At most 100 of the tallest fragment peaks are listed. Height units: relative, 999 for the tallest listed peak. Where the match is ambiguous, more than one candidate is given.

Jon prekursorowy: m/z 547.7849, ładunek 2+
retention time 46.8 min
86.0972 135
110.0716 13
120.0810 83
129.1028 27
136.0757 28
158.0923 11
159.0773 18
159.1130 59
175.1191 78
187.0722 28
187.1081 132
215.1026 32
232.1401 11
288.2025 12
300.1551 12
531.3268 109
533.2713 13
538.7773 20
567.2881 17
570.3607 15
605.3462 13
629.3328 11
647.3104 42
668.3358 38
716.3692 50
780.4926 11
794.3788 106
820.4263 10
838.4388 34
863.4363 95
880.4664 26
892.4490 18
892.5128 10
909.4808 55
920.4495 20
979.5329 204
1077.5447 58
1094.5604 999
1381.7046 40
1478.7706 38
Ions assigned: y1+ at 175.1191, y2+ at 288.2025, y7+ at 880.4664, y8+ at 979.5329, b2+ at 215.1026, b8+ at 920.4495, y1-NH3+ at 158.0923, y5-NH3+ at 629.3328, y6-NH3+ at 716.3692, y7-NH3+ at 863.4363, a2+ at 187.1081, a8+ at 892.4490, parent-H2O++ at 538.7773, parent+ at 1094.5604, immonium L/I at 86.0972, immonium F at 120.0810
Possible identities:
1. DVFSDRSLR (confident, 99%)
Calculated monoisotopic mass: 1093.5516 Da; Mass error: +3.3 ppm; Backbone bonds with an ion: 4 of 8; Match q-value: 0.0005; From protein: Tartrate-resistant acid phosphatase type 5 (ACP5, P13686); Location: 92-100; Taxon: Homo sapiens; Neutral mass: 1093.555 Da

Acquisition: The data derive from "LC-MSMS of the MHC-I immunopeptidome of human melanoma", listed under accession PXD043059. The sample originates from Homo sapiens. Experimental condition: extract: MHC class I immunoprecipitated peptides. A protease was not used on the sample before the peptides were measured. For these measurements the instrument was orbitrap.